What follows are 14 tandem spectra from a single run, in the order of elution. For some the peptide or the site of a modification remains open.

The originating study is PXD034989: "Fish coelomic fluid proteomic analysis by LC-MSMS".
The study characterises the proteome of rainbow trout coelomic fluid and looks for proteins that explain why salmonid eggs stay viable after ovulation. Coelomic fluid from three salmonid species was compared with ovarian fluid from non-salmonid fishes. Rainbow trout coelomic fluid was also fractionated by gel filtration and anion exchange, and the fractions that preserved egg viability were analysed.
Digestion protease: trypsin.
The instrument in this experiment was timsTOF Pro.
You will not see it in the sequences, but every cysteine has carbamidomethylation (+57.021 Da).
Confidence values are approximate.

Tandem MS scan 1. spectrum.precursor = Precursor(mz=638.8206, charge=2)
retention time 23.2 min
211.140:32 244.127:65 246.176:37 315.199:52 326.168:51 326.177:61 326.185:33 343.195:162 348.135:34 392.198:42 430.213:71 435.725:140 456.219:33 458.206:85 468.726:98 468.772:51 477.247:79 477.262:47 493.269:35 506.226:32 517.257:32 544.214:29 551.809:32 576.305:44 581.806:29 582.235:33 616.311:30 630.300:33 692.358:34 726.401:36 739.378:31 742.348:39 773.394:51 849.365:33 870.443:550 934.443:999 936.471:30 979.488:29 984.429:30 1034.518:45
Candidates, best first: {"DKVPM(+15.99)NVLCGK": 0.90}
Precursor mass error: -3.8 ppm | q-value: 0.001 | From protein: Collagen alpha-1(VI) chain (LOC113110822, A0A6P6QF81)
Fragment ions: 477.247 y4 | 934.443 y8 | 517.257 y9++ | 244.127 b2 | 343.195 b3 | 773.394 y7-CH4SO | 870.443 y8-CH4SO | 326.168 b3-NH3 | 315.199 a3 | 630.300 parent-NH3++ | 458.206 internal VPM(+15.99)N

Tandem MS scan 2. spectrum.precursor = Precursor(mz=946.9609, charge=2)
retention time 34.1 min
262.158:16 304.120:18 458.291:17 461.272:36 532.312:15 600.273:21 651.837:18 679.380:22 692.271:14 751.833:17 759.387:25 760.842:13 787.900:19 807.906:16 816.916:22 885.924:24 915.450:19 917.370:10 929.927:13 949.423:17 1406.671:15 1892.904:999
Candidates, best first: {"SSSGGSGATSHNALFASINK": 0.90}
Precursor mass error: +2.5 ppm | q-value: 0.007 | From protein: Adenylyl cyclase-associated protein (LOC113062120, A0A6P6LSP4)
Fragment ions: 461.272 y4 | 532.312 y5 | 679.380 y6 | 651.837 y12++ | 759.387 y15++ | 787.900 y16++ | 807.906 y17-NH3++ | 751.833 b17-NH3++ | 1892.904 parent

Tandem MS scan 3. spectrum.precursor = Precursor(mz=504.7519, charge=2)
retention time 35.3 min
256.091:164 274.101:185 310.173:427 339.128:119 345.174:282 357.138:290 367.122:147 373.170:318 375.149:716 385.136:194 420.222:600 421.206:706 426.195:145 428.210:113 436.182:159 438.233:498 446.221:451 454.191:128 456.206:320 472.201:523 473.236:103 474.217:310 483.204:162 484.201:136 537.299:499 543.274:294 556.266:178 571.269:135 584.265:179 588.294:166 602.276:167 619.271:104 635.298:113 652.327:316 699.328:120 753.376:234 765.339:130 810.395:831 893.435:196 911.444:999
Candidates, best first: {"(+42.01)-NLSDNLYK": 0.90}
Precursor mass error: -3.1 ppm | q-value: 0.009
Fragment ions: 310.173 y2 | 537.299 y4 | 652.327 y5 | 472.201 b4 | 699.328 b6 | 635.298 y5-NH3 | 454.191 b4-H2O

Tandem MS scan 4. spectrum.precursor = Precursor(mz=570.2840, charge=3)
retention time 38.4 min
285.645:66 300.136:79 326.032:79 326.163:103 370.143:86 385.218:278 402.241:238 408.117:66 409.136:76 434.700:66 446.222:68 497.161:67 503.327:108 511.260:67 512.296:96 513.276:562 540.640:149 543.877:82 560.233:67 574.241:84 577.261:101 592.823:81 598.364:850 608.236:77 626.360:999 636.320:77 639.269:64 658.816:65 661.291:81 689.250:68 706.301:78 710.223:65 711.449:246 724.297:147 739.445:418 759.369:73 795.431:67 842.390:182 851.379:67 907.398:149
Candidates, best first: {"RIDQLIM(+15.99)VM(+15.99)DSNNK": 0.90}
Precursor mass error: +1.0 ppm | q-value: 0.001 | From protein: DBH-like monooxygenase protein 2 homolog (LOC113120504, A0A6P6RLI1)
Fragment ions: 577.261 y5 | 724.297 y6 | 385.218 b3 | 513.276 b4 | 626.360 b5 | 739.445 b6 | 560.233 y5-NH3 | 658.816 b11-H2O++ | 598.364 a5 | 711.449 a6

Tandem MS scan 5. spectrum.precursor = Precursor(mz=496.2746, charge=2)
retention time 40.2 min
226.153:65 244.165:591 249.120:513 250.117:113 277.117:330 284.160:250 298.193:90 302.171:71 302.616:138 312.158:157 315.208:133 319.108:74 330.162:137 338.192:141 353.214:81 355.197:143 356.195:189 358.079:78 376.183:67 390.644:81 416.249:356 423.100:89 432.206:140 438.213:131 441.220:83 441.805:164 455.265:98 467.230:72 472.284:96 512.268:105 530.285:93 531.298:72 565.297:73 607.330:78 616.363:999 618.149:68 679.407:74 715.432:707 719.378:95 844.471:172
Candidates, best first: {"FEVTVTAPK": 0.99}
Precursor mass error: -4.0 ppm | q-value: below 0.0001
Fragment ions: 244.165 y2 | 416.249 y4 | 616.363 y6 | 715.432 y7 | 844.471 y8 | 277.117 b2 | 376.183 b3 | 226.153 y2-H2O | 249.120 a2 | 284.160 internal TVT-H2O | 302.171 internal TVT

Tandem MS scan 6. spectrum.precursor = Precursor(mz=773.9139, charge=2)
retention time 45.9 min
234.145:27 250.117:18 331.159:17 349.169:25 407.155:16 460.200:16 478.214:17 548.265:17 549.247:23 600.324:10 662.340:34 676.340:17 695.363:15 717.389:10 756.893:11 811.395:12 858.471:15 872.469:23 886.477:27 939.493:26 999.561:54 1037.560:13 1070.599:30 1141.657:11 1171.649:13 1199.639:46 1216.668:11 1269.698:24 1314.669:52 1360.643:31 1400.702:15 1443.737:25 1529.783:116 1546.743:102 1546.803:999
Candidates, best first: {"NYELRPIIAENSK": 0.99}
Precursor mass error: -1.2 ppm | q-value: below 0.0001
Fragment ions: 234.145 y2 | 548.265 y5 | 407.155 b3 | 676.340 b5 | 886.477 b7 | 999.561 b8 | 1070.599 b9 | 1199.639 b10 | 600.324 b10++ | 1400.702 b12 | 331.159 y3-NH3 | 460.200 y4-NH3 | 250.117 a2 | 1171.649 a10

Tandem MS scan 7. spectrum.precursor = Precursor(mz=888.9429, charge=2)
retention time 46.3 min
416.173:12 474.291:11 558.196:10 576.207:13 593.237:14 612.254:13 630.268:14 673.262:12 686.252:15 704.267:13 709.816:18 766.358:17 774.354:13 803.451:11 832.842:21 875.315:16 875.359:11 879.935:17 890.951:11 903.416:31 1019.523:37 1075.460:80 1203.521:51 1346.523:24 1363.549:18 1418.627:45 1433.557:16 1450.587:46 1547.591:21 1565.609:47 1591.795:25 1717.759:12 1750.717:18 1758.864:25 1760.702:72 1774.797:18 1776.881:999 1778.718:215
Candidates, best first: {"GQTDDLKTDSEIDLVK": 0.90}
Precursor mass error: -4.3 ppm | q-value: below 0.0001
Fragment ions: 474.291 y4 | 803.451 y7 | 1019.523 y9 | 1591.795 y14 | 630.268 b6 | 1418.627 b13 | 709.816 b13++ | 766.358 b14++ | 879.935 parent-H2O++ | 1776.881 parent

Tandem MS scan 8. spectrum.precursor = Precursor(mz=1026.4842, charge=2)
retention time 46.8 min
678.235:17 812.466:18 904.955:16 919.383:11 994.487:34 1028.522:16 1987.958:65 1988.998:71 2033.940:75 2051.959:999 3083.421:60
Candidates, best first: {"DEAQSM(+15.99)IQTGYNTVLTHK": 0.60}
Fragment ions: 812.466 y7 | 678.235 b6 | 919.383 b8 | 994.487 parent-CH4SO++ | 2051.959 parent

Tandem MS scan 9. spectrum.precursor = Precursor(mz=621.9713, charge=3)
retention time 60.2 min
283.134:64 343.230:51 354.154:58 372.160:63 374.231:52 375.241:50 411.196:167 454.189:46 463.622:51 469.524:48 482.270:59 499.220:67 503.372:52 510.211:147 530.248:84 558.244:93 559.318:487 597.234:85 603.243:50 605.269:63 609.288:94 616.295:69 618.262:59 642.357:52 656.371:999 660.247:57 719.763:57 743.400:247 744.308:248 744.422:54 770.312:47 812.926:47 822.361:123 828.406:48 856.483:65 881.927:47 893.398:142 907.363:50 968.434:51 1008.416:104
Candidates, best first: {"TYFSHWADLSPGGAQVK": 0.99}
Precursor mass error: -1.6 ppm | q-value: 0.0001
Fragment ions: 559.318 y6 | 656.371 y7 | 743.400 y8 | 856.483 y9 | 881.927 y16++ | 499.220 b4 | 822.361 b6 | 893.398 b7 | 1008.416 b8 | 618.262 b5-H2O | 616.295 parent-NH3+++ | 411.196 internal PGGAQ | 510.211 internal HWAD | 558.244 internal FSHW

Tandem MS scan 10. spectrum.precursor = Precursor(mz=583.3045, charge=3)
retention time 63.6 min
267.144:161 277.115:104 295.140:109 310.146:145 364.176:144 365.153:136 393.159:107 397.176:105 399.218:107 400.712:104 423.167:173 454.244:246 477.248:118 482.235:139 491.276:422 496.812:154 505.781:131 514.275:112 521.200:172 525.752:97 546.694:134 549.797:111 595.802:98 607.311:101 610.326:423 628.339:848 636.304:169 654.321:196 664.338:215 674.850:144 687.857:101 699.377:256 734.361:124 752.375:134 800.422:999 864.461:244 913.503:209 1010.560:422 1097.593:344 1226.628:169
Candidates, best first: {"INFFESPITAHSGSIK": 0.99}
Precursor mass error: -1.4 ppm | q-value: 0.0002 | From protein: Complement C3-like (LOC113065133, A0A6P6M5W1)
Fragment ions: 491.276 y5 | 628.339 y6 | 699.377 y7 | 800.422 y8 | 400.712 y8++ | 913.503 y9 | 1010.560 y10 | 505.781 y10++ | 1097.593 y11 | 1226.628 y12 | 610.326 y6-H2O | 752.375 y14-NH3++ | 277.115 internal FE | 295.140 internal FF | 399.218 internal SPIT

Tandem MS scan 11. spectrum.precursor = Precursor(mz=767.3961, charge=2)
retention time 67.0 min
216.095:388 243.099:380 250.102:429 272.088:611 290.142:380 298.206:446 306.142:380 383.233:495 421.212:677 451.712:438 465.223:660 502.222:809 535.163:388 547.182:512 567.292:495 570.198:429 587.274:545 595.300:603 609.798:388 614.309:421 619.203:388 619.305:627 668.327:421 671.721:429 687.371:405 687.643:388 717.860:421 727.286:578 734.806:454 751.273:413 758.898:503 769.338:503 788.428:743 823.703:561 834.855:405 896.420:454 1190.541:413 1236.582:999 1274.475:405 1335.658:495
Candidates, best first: {"VVVGEFDTLVNEGR": 0.90}
Precursor mass error: -3.8 ppm | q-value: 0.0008
Fragment ions: 687.371 y6 | 788.428 y7 | 1236.582 y11 | 1335.658 y12 | 668.327 y12++ | 717.860 y13++ | 609.798 y11-H2O++ | 758.898 parent-NH3++

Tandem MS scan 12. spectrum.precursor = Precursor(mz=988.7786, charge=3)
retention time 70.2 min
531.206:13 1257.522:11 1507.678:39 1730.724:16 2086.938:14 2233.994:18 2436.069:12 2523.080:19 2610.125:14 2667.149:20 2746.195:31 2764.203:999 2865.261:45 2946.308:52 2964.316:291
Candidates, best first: {"VTPGSSSDFSLRPFNDPYSSCLCASGR": 0.90}
Precursor mass error: -1.3 ppm | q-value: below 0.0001
Fragment ions: 1257.522 y11 | 1730.724 y15 | 2086.938 y18 | 2233.994 y19 | 2436.069 y21 | 2523.080 y22 | 2610.125 y23 | 2667.149 y24 | 2764.203 y25 | 2865.261 y26 | 2746.195 y25-H2O | 2964.316 parent | 531.206 internal PGSSSD

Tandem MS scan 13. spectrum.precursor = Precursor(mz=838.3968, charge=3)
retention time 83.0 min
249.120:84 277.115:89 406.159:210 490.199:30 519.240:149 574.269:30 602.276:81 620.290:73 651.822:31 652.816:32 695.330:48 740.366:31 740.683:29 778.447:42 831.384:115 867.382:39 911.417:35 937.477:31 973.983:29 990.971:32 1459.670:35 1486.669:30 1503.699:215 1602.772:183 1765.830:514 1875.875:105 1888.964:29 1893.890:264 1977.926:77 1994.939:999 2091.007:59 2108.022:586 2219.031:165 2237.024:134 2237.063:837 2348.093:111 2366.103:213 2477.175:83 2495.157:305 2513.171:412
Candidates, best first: {"FEELTQYVNSHEEEFIETLR": 0.99}
Precursor mass error: -2.9 ppm | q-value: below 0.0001
Fragment ions: 778.447 y6 | 651.822 y10++ | 695.330 y11++ | 1503.699 y12 | 1602.772 y13 | 1765.830 y14 | 1893.890 y15 | 1994.939 y16 | 2108.022 y17 | 2237.063 y18 | 2366.103 y19 | 277.115 b2 | 406.159 b3 | 519.240 b4 | 620.290 b5 | 911.417 b7 | 1486.669 y12-NH3 | 1875.875 y15-H2O | 1977.926 y16-NH3 | 2091.007 y17-NH3 | 2348.093 y19-H2O | 602.276 b5-H2O | 249.120 a2 | 2513.171 parent

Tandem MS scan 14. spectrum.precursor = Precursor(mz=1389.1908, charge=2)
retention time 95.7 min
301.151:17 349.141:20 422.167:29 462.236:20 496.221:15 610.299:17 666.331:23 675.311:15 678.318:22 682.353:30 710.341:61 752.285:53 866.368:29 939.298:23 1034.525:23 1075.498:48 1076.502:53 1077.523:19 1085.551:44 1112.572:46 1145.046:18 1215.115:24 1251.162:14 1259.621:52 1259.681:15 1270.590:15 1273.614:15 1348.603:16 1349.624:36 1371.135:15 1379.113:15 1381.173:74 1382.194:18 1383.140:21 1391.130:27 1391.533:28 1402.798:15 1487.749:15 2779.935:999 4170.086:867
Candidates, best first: {"YNALFTPNELQQVALPLLSNEDCK": 0.90}
Precursor mass error: -2.6 ppm | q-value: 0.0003 | From protein: chymotrypsin (ctrb.3, A0A6P6KIV5)
Fragment ions: 422.167 y3 | 752.285 y6 | 1075.498 y9 | 1259.621 y11 | 1034.525 y18++ | 1215.115 y21++ | 462.236 b4 | 710.341 b6 | 1273.614 b11-H2O | 682.353 a6 | 1076.502 y9 M+1